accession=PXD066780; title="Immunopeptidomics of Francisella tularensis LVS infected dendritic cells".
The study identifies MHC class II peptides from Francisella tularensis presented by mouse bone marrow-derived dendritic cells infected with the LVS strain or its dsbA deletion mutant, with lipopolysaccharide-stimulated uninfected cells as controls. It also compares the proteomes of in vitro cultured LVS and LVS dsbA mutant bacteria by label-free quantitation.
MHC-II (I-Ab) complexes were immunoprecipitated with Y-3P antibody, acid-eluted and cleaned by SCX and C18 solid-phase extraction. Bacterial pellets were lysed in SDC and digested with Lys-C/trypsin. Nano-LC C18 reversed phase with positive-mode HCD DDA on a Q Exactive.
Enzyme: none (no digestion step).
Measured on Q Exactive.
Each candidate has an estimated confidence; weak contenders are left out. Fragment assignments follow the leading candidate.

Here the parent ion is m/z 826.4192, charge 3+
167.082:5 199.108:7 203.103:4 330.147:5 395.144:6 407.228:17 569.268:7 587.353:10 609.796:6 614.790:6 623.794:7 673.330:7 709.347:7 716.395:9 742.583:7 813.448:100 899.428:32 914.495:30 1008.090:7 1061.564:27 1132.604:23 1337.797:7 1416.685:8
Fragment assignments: y5 at 587.353 | y6 at 716.395 | y7 at 813.448 | y7(2+) at 407.228 | y8 at 914.495 | y9 at 1061.564 | y10 at 1132.604 | b8 at 899.428 | b11(2+) at 623.794 | b12(2+) at 673.330 | b13 at 1416.685 | b11-H2O(2+) at 614.790 | internal TP at 199.108 | internal PEGER at 569.268
Leading candidate: NDQGNRITPSYVAFTPEGERLI
Reliability: 90%
Modifications: none; Elemental formula: C108H169N31O36; Monoisotopic mass: 2476.2347 Da; Intensity explained: 84%; Observed mass: 2476.236 Da